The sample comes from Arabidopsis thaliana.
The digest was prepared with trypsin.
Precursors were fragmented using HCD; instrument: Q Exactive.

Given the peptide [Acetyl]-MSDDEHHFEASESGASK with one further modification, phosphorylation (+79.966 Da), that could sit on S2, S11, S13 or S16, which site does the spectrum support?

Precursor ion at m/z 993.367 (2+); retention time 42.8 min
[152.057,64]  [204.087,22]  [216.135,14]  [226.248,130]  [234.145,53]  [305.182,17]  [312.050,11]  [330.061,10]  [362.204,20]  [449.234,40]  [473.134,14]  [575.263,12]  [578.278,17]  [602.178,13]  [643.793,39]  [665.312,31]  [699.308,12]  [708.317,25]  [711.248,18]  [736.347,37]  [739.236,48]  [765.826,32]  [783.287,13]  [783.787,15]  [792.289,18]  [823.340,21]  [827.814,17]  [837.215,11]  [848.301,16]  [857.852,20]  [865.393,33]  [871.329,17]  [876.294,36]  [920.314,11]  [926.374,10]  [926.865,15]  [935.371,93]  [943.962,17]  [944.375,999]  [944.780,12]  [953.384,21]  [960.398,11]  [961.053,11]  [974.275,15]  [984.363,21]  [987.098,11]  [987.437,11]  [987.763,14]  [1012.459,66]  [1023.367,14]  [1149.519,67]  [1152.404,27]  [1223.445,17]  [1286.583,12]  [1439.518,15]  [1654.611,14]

Modification site S2, peptide [Acetyl]-MS[Phospho]DDEHHFEASESGASK. The assignment to S2 agrees with y12++ at 643.793, y10 at 1012.459 and y11 at 1149.519, while the assignment to S11 does not. Checked against y5 at 449.234, y10 at 1012.459 and y11 at 1149.519: S2 fits, no fit for S13. Checked against y2 at 234.145, y10 at 1012.459 and y11 at 1149.519: S2 fits, no fit for S16.

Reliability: 0.99
Identified fragments:
- y2, 234.145
- y3, 305.182
- y4, 362.204
- y5, 449.234
- y6, 578.278
- y7, 665.312
- y8, 736.347
- y9, 865.393
- y10, 1012.459
- y11, 1149.519
- y11++, 575.263
- y12, 1286.583
- y12++, 643.793
- y13++, 708.317
- y14++, 765.826
- y15++, 823.340
- b6, 837.215
- b7, 974.275
- b16++, 920.314
- y2-H2O, 216.135
- y13-H2O++, 699.308
- y16-H3PO4++, 857.852
- b4-H3PO4, 473.134
- b5-H3PO4, 602.178
- b6-H3PO4, 739.236
- b7-H3PO4, 876.294
- b8-H3PO4, 1023.367
- b9-H3PO4, 1152.404
- b10-H3PO4, 1223.445
- b12-H3PO4, 1439.518
- b14-H3PO4++, 792.289
- b15-H3PO4, 1654.611
- b15-H3PO4++, 827.814
- b16-H3PO4++, 871.329
- precursor-H3PO4++, 944.375
- precursor-H2O++, 984.363